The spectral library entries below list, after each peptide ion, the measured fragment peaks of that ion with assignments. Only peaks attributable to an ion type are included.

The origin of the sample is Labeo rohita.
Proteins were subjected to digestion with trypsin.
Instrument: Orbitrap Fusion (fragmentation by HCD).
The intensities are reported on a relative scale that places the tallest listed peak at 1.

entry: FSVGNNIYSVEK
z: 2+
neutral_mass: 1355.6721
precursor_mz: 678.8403
mz_values: [120.08, 129.10, 130.09, 136.07, 147.11, 159.11, 187.11, 207.11, 217.10, 229.09, 235.11, 258.14, 271.14, 276.15, 286.11, 316.16, 375.22, 391.20, 399.20, 462.25, 561.79, 602.26, 607.30, 625.31, 715.33, 738.40, 852.44, 949.44, 966.48, 1006.48, 1023.50, 1122.57, 1209.60]
intensity_values: [0.69, 0.15, 0.06, 0.84, 0.15, 0.17, 0.11, 0.42, 0.22, 0.04, 0.38, 0.08, 0.05, 0.17, 0.05, 0.16, 0.09, 0.04, 0.07, 0.30, 0.05, 0.06, 0.05, 0.52, 0.03, 0.14, 0.19, 0.04, 0.20, 0.09, 1.00, 0.34, 0.16]
annotation: ["immonium F", "y1-H2O", "y1-NH3", "immonium Y", "y1", "SV-CO internal", "SV internal", "a2", "b2-H2O", "NN internal", "b2", "y2-H2O", "VGN internal", "y2", "GNN internal", "b3-H2O", "y3", "b4", "GNNI internal", "y4", "y10^2+", "b6-NH3", "y5-H2O", "y5", "b7-NH3", "y6", "y7", "y8-NH3", "y8", "y9-NH3", "y9", "y10", "y11"]
Posterior probability: 0.90

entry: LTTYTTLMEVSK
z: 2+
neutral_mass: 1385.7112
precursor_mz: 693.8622
mz_values: [102.05, 129.10, 130.08, 136.07, 147.11, 187.14, 197.13, 215.14, 234.14, 298.17, 577.79, 593.30, 706.37, 807.41, 908.47, 1071.53, 1172.58]
intensity_values: [0.11, 0.65, 0.17, 1.00, 0.31, 0.29, 0.42, 0.16, 0.27, 0.35, 0.21, 0.15, 0.19, 0.30, 0.54, 0.38, 0.47]
annotation: ["immonium E", "y1-H2O", "y1-NH3", "immonium Y", "y1", "a2", "b2-H2O", "b2", "y2", "b3-H2O", "y10-H2O^2+", "y5", "y6", "y7", "y8", "y9", "y10"]
Posterior probability: 0.99

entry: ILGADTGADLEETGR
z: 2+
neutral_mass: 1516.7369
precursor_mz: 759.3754
mz_values: [101.07, 102.05, 129.06, 143.12, 171.11, 175.12, 199.18, 215.11, 217.08, 227.17, 232.14, 242.15, 244.09, 284.19, 300.15, 333.19, 345.14, 357.17, 462.23, 524.74, 573.26, 591.27, 637.28, 693.82, 702.83, 704.35, 819.38, 890.42, 947.44, 1048.49, 1145.50, 1163.51, 1234.54, 1291.57, 1404.65]
intensity_values: [0.03, 0.03, 0.04, 0.06, 0.07, 0.16, 0.79, 0.03, 0.06, 0.33, 0.03, 0.06, 0.06, 0.19, 0.05, 0.15, 0.09, 0.11, 0.12, 0.04, 0.08, 0.19, 0.07, 0.05, 0.08, 0.29, 0.31, 0.21, 0.58, 0.54, 0.07, 0.47, 0.17, 1.00, 0.09]
annotation: ["GA-CO internal", "immonium E", "GA internal", "LG-CO internal", "LG internal", "y1", "a2", "y2-NH3", "DT internal", "b2", "y2", "LGA internal", "GAD internal", "b3", "ADL internal", "y3", "GADT internal", "LGAD internal", "y4", "y10^2+", "y5-H2O", "y5", "y13-H2O^2+", "y14-H2O^2+", "y14^2+", "y6", "y7", "y8", "y9", "y10", "y11-H2O", "y11", "y12", "y13", "y14"]
Posterior probability: 0.99

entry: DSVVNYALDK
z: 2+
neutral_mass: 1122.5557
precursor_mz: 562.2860
mz_values: [129.10, 130.09, 136.07, 147.11, 175.07, 203.06, 262.14, 284.12, 302.13, 349.15, 375.22, 446.26, 448.22, 609.32, 723.36, 822.43, 921.50]
intensity_values: [0.58, 0.22, 0.66, 0.40, 0.29, 0.26, 0.25, 0.63, 0.22, 0.14, 0.24, 0.18, 0.15, 0.21, 0.67, 1.00, 0.21]
annotation: ["y1-H2O", "y1-NH3", "immonium Y", "y1", "a2", "b2", "y2", "b3-H2O", "b3", "NYA internal", "y3", "y4", "VNYA internal", "y5", "y6", "y7", "y8"]
Posterior probability: 0.99